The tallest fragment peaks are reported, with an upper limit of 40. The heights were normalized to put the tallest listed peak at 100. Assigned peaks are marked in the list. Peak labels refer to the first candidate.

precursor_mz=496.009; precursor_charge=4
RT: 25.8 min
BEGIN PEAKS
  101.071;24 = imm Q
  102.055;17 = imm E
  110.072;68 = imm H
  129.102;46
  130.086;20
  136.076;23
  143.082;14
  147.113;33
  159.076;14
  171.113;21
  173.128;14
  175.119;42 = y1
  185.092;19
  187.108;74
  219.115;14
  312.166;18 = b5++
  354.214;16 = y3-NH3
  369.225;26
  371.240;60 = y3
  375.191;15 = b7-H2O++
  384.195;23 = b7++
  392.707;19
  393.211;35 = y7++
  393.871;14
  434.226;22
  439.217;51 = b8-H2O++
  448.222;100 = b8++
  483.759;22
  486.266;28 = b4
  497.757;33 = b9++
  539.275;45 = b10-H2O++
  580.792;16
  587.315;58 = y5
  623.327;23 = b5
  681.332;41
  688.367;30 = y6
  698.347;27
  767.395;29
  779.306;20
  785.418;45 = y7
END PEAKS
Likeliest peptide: RETVHGSQVTTPTSEPVR (prob. 99%)
Formula: C82H137N27O30 | Explained intensity: 58% | Cleavages seen: 10 of 17 | Protein: LEM domain-containing protein Bocksbeutel (bocks, Q709R6) | Location: 64-81 | Organism: Drosophila melanogaster | Order not shown by the fragments: R1-V4, G6-S7, S14-E15, P16-V17

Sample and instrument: Source species: Drosophila melanogaster. The peptides result from digestion with trypsin. Data were collected with HCD fragmentation on Q Exactive.